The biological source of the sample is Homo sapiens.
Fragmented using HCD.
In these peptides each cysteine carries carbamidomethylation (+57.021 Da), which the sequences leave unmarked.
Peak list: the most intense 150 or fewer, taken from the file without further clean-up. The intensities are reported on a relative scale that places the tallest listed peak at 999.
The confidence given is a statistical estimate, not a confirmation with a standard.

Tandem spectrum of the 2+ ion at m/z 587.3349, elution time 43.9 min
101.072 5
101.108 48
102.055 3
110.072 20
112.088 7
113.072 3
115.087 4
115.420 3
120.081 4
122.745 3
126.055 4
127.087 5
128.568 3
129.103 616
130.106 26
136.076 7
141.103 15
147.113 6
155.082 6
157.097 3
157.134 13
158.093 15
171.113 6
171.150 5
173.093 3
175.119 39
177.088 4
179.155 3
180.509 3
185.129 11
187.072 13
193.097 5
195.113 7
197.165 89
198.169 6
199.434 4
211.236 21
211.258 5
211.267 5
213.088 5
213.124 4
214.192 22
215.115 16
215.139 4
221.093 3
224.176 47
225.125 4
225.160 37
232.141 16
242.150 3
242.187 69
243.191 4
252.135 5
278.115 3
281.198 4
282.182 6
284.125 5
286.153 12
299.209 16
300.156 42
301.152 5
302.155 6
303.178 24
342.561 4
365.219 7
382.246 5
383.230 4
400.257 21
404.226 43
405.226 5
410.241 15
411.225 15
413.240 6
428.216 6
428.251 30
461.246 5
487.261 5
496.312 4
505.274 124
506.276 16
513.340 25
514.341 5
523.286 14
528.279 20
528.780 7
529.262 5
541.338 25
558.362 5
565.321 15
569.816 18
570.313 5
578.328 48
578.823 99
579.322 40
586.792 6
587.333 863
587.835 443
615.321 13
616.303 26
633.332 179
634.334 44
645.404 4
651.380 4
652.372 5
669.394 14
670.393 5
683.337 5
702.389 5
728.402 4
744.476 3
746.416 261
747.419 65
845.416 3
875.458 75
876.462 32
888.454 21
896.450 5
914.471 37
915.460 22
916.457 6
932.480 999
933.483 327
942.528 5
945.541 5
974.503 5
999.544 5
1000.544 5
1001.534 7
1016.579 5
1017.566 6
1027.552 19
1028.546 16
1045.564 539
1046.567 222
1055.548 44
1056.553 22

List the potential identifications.
1. KLGELQTTAGR [very high]

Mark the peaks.
101.072	imm. Q
101.108	a1
102.055	imm. E
112.088	imm. R-NH3
155.082	int. TA-H2O
158.093	y1-NH3
171.113	int. LG
173.093	int. TA
175.119	y1
187.072	int. GE
214.192	a2
215.115	y2-NH3
224.176	b2-H2O
225.160	b2-NH3
232.141	y2
242.150	int. LQ
242.187	b2
243.191	b2 M+1
281.198	b3-H2O
282.182	b3-NH3
286.153	y3-NH3
299.209	b3
300.156	int. LGE
303.178	y3
400.257	a4
404.226	y4
405.226	y4 M+1
410.241	b4-H2O
411.225	b4-NH3
413.240	int. LGEL
428.216	int. GELQ
428.251	b4
487.261	y5-H2O
505.274	y5
506.276	y5 M+1
513.340	a5
514.341	a5 M+1
523.286	y10^2+
541.338	b5
578.328	parent-H2O^2+
578.823	parent-NH3^2+
579.322	parent-NH3^2+ M+1
587.333	parent^2+
587.835	parent^2+ M+1
615.321	y6-H2O
616.303	y6-NH3
633.332	y6
634.334	y6 M+1
651.380	b6-H2O
652.372	b6-NH3
669.394	b6
670.393	b6 M+1
728.402	y7-H2O
746.416	y7
747.419	y7 M+1
875.458	y8
876.462	y8 M+1
914.471	y9-H2O
915.460	y9-NH3
916.457	y9-NH3 M+1
932.480	y9
933.483	y9 M+1
942.528	b9
999.544	b10
1000.544	b10 M+1
1027.552	y10-H2O
1028.546	y10-H2O M+1
1045.564	y10
1046.567	y10 M+1

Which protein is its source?
Keratin, type II cytoskeletal 2 oral (KRT76, Q01546), residues 379 to 389 (other genes whose proteins hold it: 1).

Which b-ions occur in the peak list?
b2, b3, b4, b5, b6, b9 and b10.

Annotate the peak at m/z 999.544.
m/z 999.544 is assigned as b10, that is, the first 10 residues (KLGELQTTAG), charge 1+.

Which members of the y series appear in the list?
y1, y2, y3, y4, y5, y6, y7, y8, y9 and y10.